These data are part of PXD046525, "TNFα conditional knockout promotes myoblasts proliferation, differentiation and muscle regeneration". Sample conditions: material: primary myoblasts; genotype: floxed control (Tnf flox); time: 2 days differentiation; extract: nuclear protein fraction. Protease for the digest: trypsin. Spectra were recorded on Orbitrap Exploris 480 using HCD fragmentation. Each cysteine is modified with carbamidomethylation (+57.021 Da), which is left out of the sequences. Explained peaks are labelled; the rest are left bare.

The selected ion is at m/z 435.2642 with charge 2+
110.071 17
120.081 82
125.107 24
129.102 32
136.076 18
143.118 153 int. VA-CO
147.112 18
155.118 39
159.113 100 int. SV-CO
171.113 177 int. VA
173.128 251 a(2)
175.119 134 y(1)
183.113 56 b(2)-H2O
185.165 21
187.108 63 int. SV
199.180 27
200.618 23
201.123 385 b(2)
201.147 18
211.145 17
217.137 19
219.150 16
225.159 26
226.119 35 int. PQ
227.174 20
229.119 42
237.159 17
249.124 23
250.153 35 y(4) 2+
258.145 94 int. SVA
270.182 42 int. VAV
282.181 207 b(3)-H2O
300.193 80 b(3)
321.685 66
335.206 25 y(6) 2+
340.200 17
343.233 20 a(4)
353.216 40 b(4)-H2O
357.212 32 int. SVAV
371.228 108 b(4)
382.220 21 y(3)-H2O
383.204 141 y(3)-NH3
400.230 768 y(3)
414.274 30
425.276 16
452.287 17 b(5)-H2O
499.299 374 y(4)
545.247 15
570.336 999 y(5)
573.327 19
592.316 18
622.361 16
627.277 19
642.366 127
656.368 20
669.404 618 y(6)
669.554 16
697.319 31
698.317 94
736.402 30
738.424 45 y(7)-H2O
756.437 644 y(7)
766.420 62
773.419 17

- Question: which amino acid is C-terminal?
  Arginine (R).

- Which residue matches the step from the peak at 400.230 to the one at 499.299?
  The separation is 99.069, consistent with valine (V) at residue mass 99.068.

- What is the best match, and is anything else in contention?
  - LSVAVPQR [secure]

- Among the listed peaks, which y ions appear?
  y1, y3, y4, y5, y6 and y7.